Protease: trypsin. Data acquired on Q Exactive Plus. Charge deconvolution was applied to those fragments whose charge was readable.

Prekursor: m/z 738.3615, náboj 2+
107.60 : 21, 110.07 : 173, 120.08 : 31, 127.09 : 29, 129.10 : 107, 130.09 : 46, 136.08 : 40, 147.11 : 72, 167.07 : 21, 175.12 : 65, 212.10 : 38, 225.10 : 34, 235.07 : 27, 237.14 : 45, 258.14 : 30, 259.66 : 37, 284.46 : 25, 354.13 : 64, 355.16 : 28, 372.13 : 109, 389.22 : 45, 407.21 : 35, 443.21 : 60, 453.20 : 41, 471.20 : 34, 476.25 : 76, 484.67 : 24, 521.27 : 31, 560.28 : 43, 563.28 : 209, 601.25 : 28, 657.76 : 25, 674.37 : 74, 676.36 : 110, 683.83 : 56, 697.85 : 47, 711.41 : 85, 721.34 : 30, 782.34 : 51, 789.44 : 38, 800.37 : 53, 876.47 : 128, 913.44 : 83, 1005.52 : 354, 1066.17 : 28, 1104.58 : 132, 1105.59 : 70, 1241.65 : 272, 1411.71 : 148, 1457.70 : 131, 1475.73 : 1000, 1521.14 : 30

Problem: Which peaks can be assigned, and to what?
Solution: 147.11 [y1 +K]; 389.22 [y3 +NQ]; 476.25 [y4 +S]; 563.28 [y5 +S]; 676.36 [y6 +L]; 789.44 [y7 +L]; 876.47 [y8 +S]; 1005.52 [y9 +E]; 1104.58 [y10 +V]; 1241.65 [y11 +H]; 235.07 [b2 +M(ox)S]; 372.13 [b3 +H]; 471.20 [b4 +V]; 800.37 [b7 +ESL]; 913.44 [b8 +L]; 129.10 [y1-H2O]; 130.09 [y1-NH3]; 258.14 [y2-NH3]; 354.13 [b3-H2O]; 407.21 [b4-CH4SO]; 443.21 [a4]; 1475.73 [precursor]; 225.10 [internal SH]; 237.14 [internal HV]; 110.07 [Imm-H]

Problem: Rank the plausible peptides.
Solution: M(ox)SHVESLLSSNQK
Assignment confidence: very strong
Other contenders: none found